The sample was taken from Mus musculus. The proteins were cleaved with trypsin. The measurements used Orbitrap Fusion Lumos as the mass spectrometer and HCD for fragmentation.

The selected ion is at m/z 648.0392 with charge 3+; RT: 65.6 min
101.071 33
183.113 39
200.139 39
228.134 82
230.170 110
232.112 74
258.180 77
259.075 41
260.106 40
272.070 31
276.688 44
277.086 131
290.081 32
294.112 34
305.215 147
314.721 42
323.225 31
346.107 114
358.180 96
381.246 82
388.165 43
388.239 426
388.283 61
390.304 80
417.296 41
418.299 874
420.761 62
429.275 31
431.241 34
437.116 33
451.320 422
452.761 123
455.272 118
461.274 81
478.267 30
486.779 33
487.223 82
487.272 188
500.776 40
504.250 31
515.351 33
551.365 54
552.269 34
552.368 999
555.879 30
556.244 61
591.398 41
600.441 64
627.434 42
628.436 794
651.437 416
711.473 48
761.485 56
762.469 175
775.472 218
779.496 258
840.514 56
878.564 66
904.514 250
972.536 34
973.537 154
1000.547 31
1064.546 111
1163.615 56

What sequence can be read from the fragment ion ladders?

The uncharged mass of the precursor at m/z 648.0392 (3+) is 1941.096 Da.

The y-ion series, read from the C-terminus, with a start of 19.018 (water plus a proton):
y1 451.320: +432.302 = K(+304.21)
y2 552.368: +101.048 = T
y3 651.437: +99.069 = V
y4 779.496: +128.059 = Q
y5 878.564: +99.068 = V
Remainder from the last y ion to MH+: 1063.54 = an unread stretch

Here is the b series, read from the N-terminus and starting from a proton (1.007):
b1 418.299: +417.292 = L/I with the terminal +304.21
b2 515.351: +97.052 = P
b3 628.436: +113.085 = L/I
b4 775.472: +147.036 = M(+15.99)
b5 904.514: +129.042 = E
b6 1064.546: +160.032 = C(+57.02)
b7 1163.615: +99.069 = V

Peptide: (tmtpro)-LPLM(ox)EC(cam)VQVTK(tmtpro) | calculated mass: 1941.092 Da. Caveat: nothing in these steps tells L from I.

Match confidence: 99%
Explained peaks:
  451.320 y1
  552.368 y2
  276.688 y2^2+
  651.437 y3
  779.496 y4
  878.564 y5
  418.299 b1
  515.351 b2
  628.436 b3
  775.472 b4
  904.514 b5
  1064.546 b6
  1163.615 b7
  761.485 y4-18
  762.469 y4-17
  381.246 y4-18^2+
  711.473 b4-64
  840.514 b5-64
  1000.547 b6-64
  390.304 a1
  600.441 a3
  200.139 internal VQ-28
  228.134 internal VQ
  232.112 internal C(cam)V-28
  259.075 internal M(ox)E-18
  260.106 internal C(cam)V
  272.070 internal EC(cam)-18
  277.086 internal M(ox)E
  290.081 internal EC(cam)
  358.180 internal PLM(ox)
  388.165 internal C(cam)VQ
  437.116 internal M(ox)EC(cam)
  487.223 internal PLM(ox)E
  101.071 immonium Q
  305.215 tag ion